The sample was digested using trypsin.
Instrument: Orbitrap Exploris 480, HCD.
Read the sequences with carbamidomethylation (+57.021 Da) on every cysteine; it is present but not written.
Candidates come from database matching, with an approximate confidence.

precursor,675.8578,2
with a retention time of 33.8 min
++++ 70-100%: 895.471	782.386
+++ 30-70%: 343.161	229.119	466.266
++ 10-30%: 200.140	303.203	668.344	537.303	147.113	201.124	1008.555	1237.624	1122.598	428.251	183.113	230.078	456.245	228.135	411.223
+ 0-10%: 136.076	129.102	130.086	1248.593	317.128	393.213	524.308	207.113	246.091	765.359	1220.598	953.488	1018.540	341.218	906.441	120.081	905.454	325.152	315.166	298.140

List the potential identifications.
{"LDNLLNMAYGVK": "99%"}

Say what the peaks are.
{"y_8": 895.471, "y_7": 782.386, "b_3": 343.161, "b_2": 229.119, "y_4": 466.266, "int(NL-CO)": 200.140, "y_3": 303.203, "y_6": 668.344, "y_5": 537.303, "y_1": 147.113, "a_2": 201.124, "y_9": 1008.555, "y_11": 1237.624, "y_10": 1122.598, "a_4": 428.251, "int(DN)": 230.078, "b_4": 456.245, "int(NL)": 228.135, "imm Y": 136.076, "y_1-H2O": 129.102, "y_1-NH3": 130.086, "int(NMA)": 317.128, "int(NM)": 246.091, "y_7-NH3": 765.359, "y_11-NH3": 1220.598, "int(NLL)": 341.218, "b_3-H2O": 325.152, "a_3": 315.166}

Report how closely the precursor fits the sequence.
The calculated m/z equals 675.8579; accordingly, the error equals -0.2 ppm.

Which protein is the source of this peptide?
ELAV-like protein 4 (ELAVL4, P26378), residues 251 to 262 (shared; other genes: 2).

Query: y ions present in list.
y1, y3, y4, y5, y6, y7, y8, y9, y10 and y11.